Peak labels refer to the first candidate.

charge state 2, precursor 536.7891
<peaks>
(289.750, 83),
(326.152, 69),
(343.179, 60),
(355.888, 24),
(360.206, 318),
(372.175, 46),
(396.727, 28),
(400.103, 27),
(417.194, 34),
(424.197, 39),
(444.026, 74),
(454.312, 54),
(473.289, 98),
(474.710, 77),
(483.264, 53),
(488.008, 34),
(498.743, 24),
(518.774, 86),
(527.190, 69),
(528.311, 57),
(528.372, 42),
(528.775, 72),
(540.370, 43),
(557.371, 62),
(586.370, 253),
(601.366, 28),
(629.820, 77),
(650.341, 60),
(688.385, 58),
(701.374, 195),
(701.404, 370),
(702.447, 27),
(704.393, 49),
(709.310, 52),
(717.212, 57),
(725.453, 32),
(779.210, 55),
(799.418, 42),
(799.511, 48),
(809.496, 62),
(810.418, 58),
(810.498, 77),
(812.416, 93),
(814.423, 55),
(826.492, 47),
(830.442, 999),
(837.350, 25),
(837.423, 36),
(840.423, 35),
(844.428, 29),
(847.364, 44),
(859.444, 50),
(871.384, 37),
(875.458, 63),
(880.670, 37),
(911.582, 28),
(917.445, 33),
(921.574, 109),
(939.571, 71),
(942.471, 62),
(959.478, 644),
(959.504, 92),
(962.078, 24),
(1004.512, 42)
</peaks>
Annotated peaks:
343.179,y3-NH3
360.206,y3
372.175,b3
473.289,y4
586.370,y5
701.404,y6
812.416,y7-H2O
830.442,y7
942.471,y8-NH3
959.478,y8
Peptide call: IEEDLLGQR (very high)
Chemical formula: C45H77N13O17
Calculated monoisotopic mass: 1071.5560 Da
Explained intensity: 50%
Bond coverage: 6 of 8
Precursor neutral mass: 1071.564 Da
Residues whose order the peaks leave open: G7-R9

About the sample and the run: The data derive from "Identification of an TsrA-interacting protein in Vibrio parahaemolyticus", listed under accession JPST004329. The study asks how the small protein TsrA represses the type III secretion system 2 regulator VtrB in Vibrio parahaemolyticus. His-tagged TsrA on Ni-NTA beads was incubated with bacterial lysate, and a co-purifying band of about 17 kDa was cut from an SDS-PAGE gel and identified by LC-MS/MS. Experimental condition: organism: Vibrio parahaemolyticus; strain: RIMD2210633. Peptides were produced with trypsin as the protease.